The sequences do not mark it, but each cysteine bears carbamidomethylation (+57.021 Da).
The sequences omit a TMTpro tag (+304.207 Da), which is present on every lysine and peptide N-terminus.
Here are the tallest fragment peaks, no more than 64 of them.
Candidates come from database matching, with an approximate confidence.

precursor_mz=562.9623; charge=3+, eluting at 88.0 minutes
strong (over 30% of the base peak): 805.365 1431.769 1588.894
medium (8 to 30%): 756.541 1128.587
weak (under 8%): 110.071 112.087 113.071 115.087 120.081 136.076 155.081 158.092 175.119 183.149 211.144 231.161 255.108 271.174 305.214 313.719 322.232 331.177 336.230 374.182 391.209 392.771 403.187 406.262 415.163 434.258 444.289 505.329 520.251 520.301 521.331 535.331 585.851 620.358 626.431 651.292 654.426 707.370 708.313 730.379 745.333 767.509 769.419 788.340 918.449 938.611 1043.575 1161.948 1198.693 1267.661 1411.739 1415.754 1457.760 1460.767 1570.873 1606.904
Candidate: RPIIPGMEFS[+79.9663]R
Assignment confidence: 99%
Mods: phosphorylation on S10
Elemental formula: C66[13C]7H121N18[15N]2O21PS
Monoisotopic mass: 1685.8649 Da
Error: +0.1 ppm
Intensity explained: 32%
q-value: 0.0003
Organism: Rattus norvegicus
Residues whose order the peaks leave open: P2-I3, P5-G6, F9-S10
Assigned peaks:
805.365 y7-H3PO4
1128.587 y10-H3PO4
708.313 y6-H3PO4
1198.693 b8
654.426 b3-NH3
391.209 y3-H3PO4
120.081 imm. F
403.187 y7-H3PO4(2+)
938.611 b6
535.331 b7(2+)
231.161 b1(2+)
918.449 y8-H3PO4
175.119 y1
112.087 imm. R-NH3
392.771 b4(2+)
271.174 b2-NH3(2+)
767.509 b4-NH3
158.092 y1-NH3
336.230 b3(2+)
520.251 y4-H3PO4
415.163 PGME internal
305.214 whole tag
651.292 y5-H3PO4

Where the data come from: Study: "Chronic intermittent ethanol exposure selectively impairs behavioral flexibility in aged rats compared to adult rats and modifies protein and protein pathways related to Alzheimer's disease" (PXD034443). Organism of origin: Rattus norvegicus. Recorded for this sample: material: hippocampus; time: young adult (8 weeks old at start); extract: phosphopeptide enrichment; tmt mix: ethanol gavage and water gavage rats; fraction: 3. Digestion was done with trypsin. Spectra were acquired on Q Exactive HF.